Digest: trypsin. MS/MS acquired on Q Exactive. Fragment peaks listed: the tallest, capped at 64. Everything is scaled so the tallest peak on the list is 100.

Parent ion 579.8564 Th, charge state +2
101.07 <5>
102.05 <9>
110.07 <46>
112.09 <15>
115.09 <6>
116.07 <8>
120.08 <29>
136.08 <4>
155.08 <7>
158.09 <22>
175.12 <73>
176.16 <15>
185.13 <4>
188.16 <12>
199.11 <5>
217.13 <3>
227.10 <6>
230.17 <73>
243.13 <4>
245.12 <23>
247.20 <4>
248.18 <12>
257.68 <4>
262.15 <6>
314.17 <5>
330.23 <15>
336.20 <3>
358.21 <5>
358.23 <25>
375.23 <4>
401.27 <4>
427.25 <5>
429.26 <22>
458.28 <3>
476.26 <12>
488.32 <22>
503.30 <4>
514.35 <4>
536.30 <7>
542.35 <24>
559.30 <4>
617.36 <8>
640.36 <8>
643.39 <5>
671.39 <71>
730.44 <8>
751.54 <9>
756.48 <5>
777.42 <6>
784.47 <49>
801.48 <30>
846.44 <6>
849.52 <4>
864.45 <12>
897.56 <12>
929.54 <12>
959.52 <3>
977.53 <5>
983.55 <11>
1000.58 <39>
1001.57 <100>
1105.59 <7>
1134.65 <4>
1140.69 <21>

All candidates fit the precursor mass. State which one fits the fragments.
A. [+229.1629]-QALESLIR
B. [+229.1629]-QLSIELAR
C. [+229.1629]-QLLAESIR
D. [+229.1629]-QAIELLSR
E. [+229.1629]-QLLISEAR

Candidate D: [+229.1629]-QAIELLSR. Count the b and y ions that match: 9 for A, 3 for B, 5 for C, 13 for D and 3 for E.

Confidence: 0.99
Peak identities: [(101.07, "Q immonium"), (102.05, "E immonium"), (112.09, "R-NH3 immonium"), (158.09, "y1-NH3"), (175.12, "y1"), (185.13, "int. AI"), (230.17, "whole tag"), (243.13, "int. IE"), (245.12, "y2-NH3"), (262.15, "y2"), (314.17, "int. AIE"), (330.23, "a1"), (358.21, "y3-NH3"), (358.23, "b1"), (375.23, "y3"), (401.27, "a2"), (427.25, "int. AIEL"), (429.26, "b2"), (488.32, "y4"), (514.35, "a3"), (542.35, "b3"), (617.36, "y5"), (643.39, "a4"), (671.39, "b4"), (730.44, "y6"), (756.48, "a5"), (784.47, "b5"), (801.48, "y7"), (897.56, "b6")]